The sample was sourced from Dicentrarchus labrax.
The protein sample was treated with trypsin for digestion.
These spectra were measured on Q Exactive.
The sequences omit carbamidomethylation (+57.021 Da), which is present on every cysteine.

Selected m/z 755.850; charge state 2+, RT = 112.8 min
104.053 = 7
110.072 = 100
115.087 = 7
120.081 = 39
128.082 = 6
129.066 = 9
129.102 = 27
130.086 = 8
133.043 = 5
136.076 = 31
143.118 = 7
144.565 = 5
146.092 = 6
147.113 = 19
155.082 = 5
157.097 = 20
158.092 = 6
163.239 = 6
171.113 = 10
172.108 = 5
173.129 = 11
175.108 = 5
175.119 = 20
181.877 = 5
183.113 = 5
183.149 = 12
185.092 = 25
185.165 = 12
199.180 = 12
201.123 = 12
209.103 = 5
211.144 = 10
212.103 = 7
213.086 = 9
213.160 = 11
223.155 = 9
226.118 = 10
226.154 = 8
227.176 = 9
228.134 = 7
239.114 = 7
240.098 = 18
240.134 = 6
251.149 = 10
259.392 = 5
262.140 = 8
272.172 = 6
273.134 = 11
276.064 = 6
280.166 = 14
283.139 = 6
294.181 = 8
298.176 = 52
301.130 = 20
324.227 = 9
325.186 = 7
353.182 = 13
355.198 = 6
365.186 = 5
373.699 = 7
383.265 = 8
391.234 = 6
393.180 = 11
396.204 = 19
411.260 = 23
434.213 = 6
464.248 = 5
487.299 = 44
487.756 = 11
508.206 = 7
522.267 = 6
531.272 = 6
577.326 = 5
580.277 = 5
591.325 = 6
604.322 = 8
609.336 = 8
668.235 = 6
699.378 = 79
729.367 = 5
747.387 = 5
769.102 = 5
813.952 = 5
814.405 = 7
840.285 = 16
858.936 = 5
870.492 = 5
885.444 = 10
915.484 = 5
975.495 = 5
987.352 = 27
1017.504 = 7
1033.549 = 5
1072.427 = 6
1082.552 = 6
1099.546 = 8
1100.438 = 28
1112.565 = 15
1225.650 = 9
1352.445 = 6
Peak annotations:
| m/z | ion |
|---|---|
| 147.113 | y1 |
| 262.140 | y2 |
| 393.180 | y3 |
| 508.206 | y4 |
| 668.235 | y5 |
| 840.285 | y7 |
| 987.352 | y8 |
| 1100.438 | y9 |
| 185.092 | b2 |
| 298.176 | b3 |
| 411.260 | b4 |
| 129.102 | y1-H2O |
| 130.086 | y1-NH3 |
| 280.166 | b3-H2O |
| 157.097 | a2 |
| 383.265 | a4 |
| 324.227 | int PLI |
| 104.053 | immonium M |
| 120.081 | immonium F |
| 133.043 | immonium C(cam) |
Peptide matches:
1. SPLIIFGDCDMDK [0.99]
Molecular formula: C65H103N15O22S2
Monoisotopic mass: 1509.6844 Da
Intensity explained: 30%
Cleavages seen: 10 of 12
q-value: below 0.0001
Protein match: formyltetrahydrofolate dehydrogenase (aldh1l1, A0A8C4HCS5)
Protein positions: 717-729
Taxon: Dicentrarchus labrax
Measured neutral mass: 1509.685 Da
Residues whose order the peaks leave open: S1-P2, G7-D8
Further peaks fit a co-eluting peptide: QQLVSAHLDSLLGPQAHINLADPDGALAR/4 at m/z 755.90, with y1 175.119, y5 487.299, y7 699.378, y8 814.405, y9 885.444, y11 1112.565, y12 1225.650